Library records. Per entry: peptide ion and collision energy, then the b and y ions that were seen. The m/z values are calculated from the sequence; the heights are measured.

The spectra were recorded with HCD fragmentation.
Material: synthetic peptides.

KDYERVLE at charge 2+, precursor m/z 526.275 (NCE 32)
MZ:148.060 | intensity:6 | ion:y_1
MZ:244.129 | intensity:6 | ion:b_2
MZ:261.145 | intensity:5 | ion:y_2
MZ:346.672 | intensity:4 | ion:b_5^2
MZ:396.206 | intensity:3 | ion:b_6^2
MZ:407.193 | intensity:2 | ion:b_3
MZ:452.748 | intensity:13 | ion:b_7^2
MZ:516.314 | intensity:8 | ion:y_4
MZ:645.357 | intensity:12 | ion:y_5
MZ:692.336 | intensity:2 | ion:b_5
MZ:791.405 | intensity:4 | ion:b_6
MZ:808.420 | intensity:55 | ion:y_6
MZ:904.489 | intensity:3 | ion:b_7
MZ:923.447 | intensity:100 | ion:y_7

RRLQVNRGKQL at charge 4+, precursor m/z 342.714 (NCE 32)
MZ:132.102 | intensity:17 | ion:y_1
MZ:157.108 | intensity:7 | ion:b_2^2
MZ:277.680 | intensity:10 | ion:b_4^2
MZ:308.526 | intensity:14 | ion:b_7^3
MZ:313.210 | intensity:7 | ion:b_2
MZ:327.214 | intensity:19 | ion:b_5^2
MZ:327.534 | intensity:7 | ion:b_8^3
MZ:370.232 | intensity:100 | ion:b_9^3
MZ:384.235 | intensity:8 | ion:b_6^2
MZ:404.583 | intensity:8 | ion:y_10^3
MZ:412.918 | intensity:16 | ion:b_10^3
MZ:426.294 | intensity:9 | ion:b_3
MZ:462.286 | intensity:2 | ion:b_7^2
MZ:490.797 | intensity:19 | ion:b_8^2
MZ:554.844 | intensity:5 | ion:b_9^2

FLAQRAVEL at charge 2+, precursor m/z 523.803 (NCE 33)
MZ:132.102 | intensity:10 | ion:y_1
MZ:261.160 | intensity:20 | ion:b_2
MZ:308.682 | intensity:1 | ion:b_5^2
MZ:332.197 | intensity:2 | ion:b_3
MZ:344.200 | intensity:3 | ion:b_6^2
MZ:587.351 | intensity:5 | ion:y_5
MZ:616.357 | intensity:4 | ion:b_5
MZ:687.394 | intensity:8 | ion:b_6
MZ:715.410 | intensity:12 | ion:y_6
MZ:786.462 | intensity:100 | ion:b_7
MZ:899.531 | intensity:12 | ion:y_8
MZ:915.505 | intensity:9 | ion:b_8

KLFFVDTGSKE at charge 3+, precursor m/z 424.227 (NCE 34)
MZ:148.060 | intensity:14 | ion:y_1
MZ:242.186 | intensity:11 | ion:b_2
MZ:261.132 | intensity:14 | ion:y_5^2
MZ:276.155 | intensity:46 | ion:y_2
MZ:363.187 | intensity:28 | ion:y_3
MZ:389.255 | intensity:38 | ion:b_3
MZ:420.209 | intensity:78 | ion:y_4
MZ:521.257 | intensity:43 | ion:y_5
MZ:536.323 | intensity:100 | ion:b_4
MZ:635.392 | intensity:14 | ion:b_5
MZ:636.284 | intensity:38 | ion:y_6
MZ:735.352 | intensity:3 | ion:y_7
MZ:750.419 | intensity:11 | ion:b_6

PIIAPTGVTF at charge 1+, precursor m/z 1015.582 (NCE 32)
MZ:211.144 | intensity:52 | ion:b_2
MZ:267.134 | intensity:15 | ion:y_2
MZ:324.228 | intensity:54 | ion:b_3
MZ:395.265 | intensity:39 | ion:b_4
MZ:492.318 | intensity:6 | ion:b_5
MZ:524.271 | intensity:3 | ion:y_5
MZ:593.366 | intensity:4 | ion:b_6
MZ:621.324 | intensity:100 | ion:y_6
MZ:650.387 | intensity:16 | ion:b_7
MZ:692.361 | intensity:33 | ion:y_7
MZ:749.456 | intensity:18 | ion:b_8
MZ:805.445 | intensity:2 | ion:y_8
MZ:850.503 | intensity:6 | ion:b_9

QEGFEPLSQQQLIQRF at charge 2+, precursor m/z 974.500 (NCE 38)
MZ:166.086 | intensity:2 | ion:y_1
MZ:258.108 | intensity:22 | ion:b_2
MZ:315.130 | intensity:21 | ion:b_3
MZ:322.187 | intensity:17 | ion:y_2
MZ:450.246 | intensity:24 | ion:y_3
MZ:462.198 | intensity:4 | ion:b_4
MZ:563.330 | intensity:22 | ion:y_4
MZ:591.241 | intensity:3 | ion:b_5
MZ:676.414 | intensity:15 | ion:y_5
MZ:679.383 | intensity:2 | ion:y_11^2
MZ:804.473 | intensity:14 | ion:y_6
MZ:932.531 | intensity:17 | ion:y_7
MZ:1060.590 | intensity:15 | ion:y_8
MZ:1147.622 | intensity:41 | ion:y_9
MZ:1260.706 | intensity:11 | ion:y_10
MZ:1357.759 | intensity:100 | ion:y_11
MZ:1486.801 | intensity:13 | ion:y_12
MZ:1633.870 | intensity:3 | ion:y_13
MZ:1690.891 | intensity:9 | ion:y_14
MZ:1819.934 | intensity:1 | ion:y_15

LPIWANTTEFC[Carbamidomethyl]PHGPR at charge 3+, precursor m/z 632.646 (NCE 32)
MZ:165.100 | intensity:4 | ion:y_3^2
MZ:175.119 | intensity:11 | ion:y_1
MZ:211.144 | intensity:71 | ion:b_2
MZ:233.630 | intensity:7 | ion:y_4^2
MZ:272.172 | intensity:16 | ion:y_2
MZ:282.156 | intensity:16 | ion:y_5^2
MZ:324.228 | intensity:15 | ion:b_3
MZ:329.193 | intensity:34 | ion:y_3
MZ:362.171 | intensity:6 | ion:y_6^2
MZ:435.706 | intensity:10 | ion:y_7^2
MZ:466.252 | intensity:11 | ion:y_4
MZ:500.227 | intensity:5 | ion:y_8^2
MZ:510.307 | intensity:7 | ion:b_4
MZ:550.751 | intensity:12 | ion:y_9^2
MZ:563.305 | intensity:100 | ion:y_5
MZ:581.345 | intensity:4 | ion:b_5
MZ:601.275 | intensity:13 | ion:y_10^2
MZ:658.296 | intensity:22 | ion:y_11^2
MZ:693.815 | intensity:30 | ion:y_12^2
MZ:695.388 | intensity:5 | ion:b_6
MZ:723.336 | intensity:42 | ion:y_6
MZ:786.854 | intensity:52 | ion:y_13^2
MZ:796.435 | intensity:3 | ion:b_7
MZ:843.396 | intensity:11 | ion:y_14^2
MZ:870.404 | intensity:44 | ion:y_7
MZ:891.923 | intensity:5 | ion:y_15^2
MZ:999.447 | intensity:32 | ion:y_8
MZ:1026.526 | intensity:6 | ion:b_9
MZ:1100.494 | intensity:29 | ion:y_9
MZ:1173.594 | intensity:2 | ion:b_10
MZ:1201.542 | intensity:12 | ion:y_10
MZ:1315.585 | intensity:12 | ion:y_11
MZ:1386.622 | intensity:13 | ion:y_12

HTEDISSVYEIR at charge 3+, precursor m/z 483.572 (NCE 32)
MZ:175.119 | intensity:15 | ion:y_1
MZ:239.114 | intensity:15 | ion:b_2
MZ:288.203 | intensity:40 | ion:y_2
MZ:290.658 | intensity:6 | ion:y_4^2
MZ:298.637 | intensity:1 | ion:b_5^2
MZ:340.192 | intensity:1 | ion:y_5^2
MZ:342.153 | intensity:2 | ion:b_6^2
MZ:368.156 | intensity:5 | ion:b_3
MZ:417.246 | intensity:28 | ion:y_3
MZ:483.183 | intensity:60 | ion:b_4
MZ:580.309 | intensity:100 | ion:y_4
MZ:596.267 | intensity:24 | ion:b_5
MZ:679.377 | intensity:17 | ion:y_5
MZ:683.299 | intensity:4 | ion:b_6
MZ:766.409 | intensity:21 | ion:y_6
MZ:770.332 | intensity:7 | ion:b_7
MZ:853.441 | intensity:8 | ion:y_7
MZ:869.400 | intensity:1 | ion:b_8

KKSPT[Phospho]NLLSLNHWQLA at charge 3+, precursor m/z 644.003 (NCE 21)
MZ:203.139 | intensity:28 | ion:y_2
MZ:331.198 | intensity:1 | ion:y_3
MZ:425.215 | intensity:7 | ion:b_7^2
MZ:481.757 | intensity:19 | ion:b_8^2
MZ:484.751 | intensity:2 | ion:y_8^2
MZ:525.273 | intensity:4 | ion:b_9^2
MZ:541.293 | intensity:1 | ion:y_9^2
MZ:581.815 | intensity:3 | ion:b_10^2
MZ:638.837 | intensity:1 | ion:b_11^2
MZ:707.366 | intensity:2 | ion:b_12^2
MZ:768.379 | intensity:5 | ion:y_6
MZ:800.406 | intensity:10 | ion:b_13^2
MZ:849.423 | intensity:2 | ion:b_7
MZ:864.435 | intensity:100 | ion:b_14^2
MZ:881.463 | intensity:4 | ion:y_7
MZ:901.453 | intensity:1 | ion:y_15^2
MZ:920.977 | intensity:19 | ion:b_15^2
MZ:962.507 | intensity:1 | ion:b_8
MZ:968.495 | intensity:17 | ion:y_8
MZ:1081.579 | intensity:5 | ion:y_9

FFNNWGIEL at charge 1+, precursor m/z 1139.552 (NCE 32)
MZ:295.144 | intensity:100 | ion:b_2
MZ:409.187 | intensity:82 | ion:b_3
MZ:523.230 | intensity:74 | ion:b_4
MZ:617.329 | intensity:11 | ion:y_5
MZ:709.309 | intensity:56 | ion:b_5
MZ:766.331 | intensity:24 | ion:b_6
MZ:879.415 | intensity:11 | ion:b_7

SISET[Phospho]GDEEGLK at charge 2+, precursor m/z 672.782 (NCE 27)
MZ:147.113 | intensity:11 | ion:y_1
MZ:201.123 | intensity:52 | ion:b_2
MZ:260.197 | intensity:3 | ion:y_2
MZ:288.155 | intensity:12 | ion:b_3
MZ:317.218 | intensity:11 | ion:y_3
MZ:417.198 | intensity:2 | ion:b_4
MZ:446.261 | intensity:7 | ion:y_4
MZ:529.208 | intensity:2 | ion:y_9^2
MZ:572.724 | intensity:53 | ion:y_10^2
MZ:575.304 | intensity:16 | ion:y_5
MZ:629.266 | intensity:5 | ion:y_11^2
MZ:690.330 | intensity:7 | ion:y_6
MZ:747.352 | intensity:33 | ion:y_7
MZ:928.366 | intensity:21 | ion:y_8
MZ:1057.409 | intensity:9 | ion:y_9
MZ:1144.441 | intensity:100 | ion:y_10